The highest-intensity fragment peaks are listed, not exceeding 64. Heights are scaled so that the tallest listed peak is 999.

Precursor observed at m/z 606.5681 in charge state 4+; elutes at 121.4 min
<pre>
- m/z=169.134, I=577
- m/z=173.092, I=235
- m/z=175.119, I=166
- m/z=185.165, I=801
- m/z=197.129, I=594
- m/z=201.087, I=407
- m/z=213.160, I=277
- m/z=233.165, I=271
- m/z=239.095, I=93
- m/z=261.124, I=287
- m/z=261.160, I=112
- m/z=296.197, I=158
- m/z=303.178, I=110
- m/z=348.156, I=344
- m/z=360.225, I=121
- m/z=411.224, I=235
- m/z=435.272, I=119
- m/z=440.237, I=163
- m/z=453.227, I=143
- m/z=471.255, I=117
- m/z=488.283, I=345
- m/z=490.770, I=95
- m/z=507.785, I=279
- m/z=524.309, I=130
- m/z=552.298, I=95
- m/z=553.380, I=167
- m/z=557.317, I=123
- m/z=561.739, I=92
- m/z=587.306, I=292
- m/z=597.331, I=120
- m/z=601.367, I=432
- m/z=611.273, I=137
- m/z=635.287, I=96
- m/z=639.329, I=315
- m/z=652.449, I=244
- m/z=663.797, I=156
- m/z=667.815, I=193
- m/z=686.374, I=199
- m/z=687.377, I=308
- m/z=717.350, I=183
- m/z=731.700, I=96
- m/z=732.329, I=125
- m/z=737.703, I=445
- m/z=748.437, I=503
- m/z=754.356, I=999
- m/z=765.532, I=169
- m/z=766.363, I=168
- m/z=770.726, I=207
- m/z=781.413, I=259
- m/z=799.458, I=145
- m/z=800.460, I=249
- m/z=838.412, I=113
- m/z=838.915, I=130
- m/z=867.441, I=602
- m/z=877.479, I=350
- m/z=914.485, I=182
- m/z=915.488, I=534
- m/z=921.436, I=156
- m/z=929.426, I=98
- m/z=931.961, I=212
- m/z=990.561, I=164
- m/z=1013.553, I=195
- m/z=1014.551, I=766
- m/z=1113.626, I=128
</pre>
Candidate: LVGYKGEDNDKDVLEFLQNVK
Match probability: 99%
PTMs: none
Formula: C108H171N27O36
Calculated monoisotopic mass: 2422.2380 Da
Bonds covered: 11 of 20
Protein: Carboxylic ester hydrolase (alpha-Est7, Q9VIB5)
Residues: 267-287
Species: Drosophila melanogaster
Neutral mass: 2422.243 Da
Residues the ladder does not order: G3-K5, G6-D8, N9-D12, N19-K21
Peak identities:
mz,ion
360.225,y3
488.283,y4
601.367,y5
748.437,y6
877.479,y7
990.561,y8
781.413,y13++
931.961,y16++
737.703,y19+++
770.726,y20+++
213.160,b2
667.815,b12++
717.350,b13++
838.412,b15++
471.255,y4-NH3
185.165,a2
838.915,b15++ iso1

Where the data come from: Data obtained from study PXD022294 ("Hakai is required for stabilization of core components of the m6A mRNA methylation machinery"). Organism(s): Drosophila melanogaster. Sample details: strain: S2R+; material: cells; silac mix: Hakai knockdown (heavy) vs lacZ control knockdown (light), forward. The sample was digested using trypsin. Instrument and fragmentation method: Q Exactive Plus, HCD.